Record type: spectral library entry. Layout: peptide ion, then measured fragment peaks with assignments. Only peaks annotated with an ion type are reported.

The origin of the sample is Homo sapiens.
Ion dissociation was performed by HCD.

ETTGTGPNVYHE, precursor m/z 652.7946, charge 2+
110.073;100 immonium H
136.077;17 immonium Y
203.105;22 a2+
213.089;25 b2-H2O+
231.100;13 b2+
314.137;15 b3-H2O+
448.187;49 y3+
472.208;15 b5-H2O+
547.260;14 y4+
758.354;54 y6+
815.376;81 y7+
916.426;24 y8+
973.449;33 y9+
1074.494;26 y10+
Confidence: high, 99%

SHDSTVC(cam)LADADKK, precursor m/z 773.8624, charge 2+
129.102;33 y1-H2O+
147.113;10 y1+
197.103;21 a2+
225.098;100 b2+
253.093;11 int(HD)
275.208;30 y2+
322.115;8 b3-H2O+
340.125;37 b3+
427.158;11 b4+
461.272;20 y4+
510.194;15 b5-H2O+
528.206;9 b5+
576.299;13 y5+
609.262;12 b6-H2O+
627.273;8 b6+
647.335;14 y6+
730.351;66 y13++
760.420;8 y7+
787.305;8 b7+
920.451;17 y8+
1019.518;11 y9+
1120.566;8 y10+
1207.599;20 y11+
1322.627;31 y12+
Confidence: high, 99%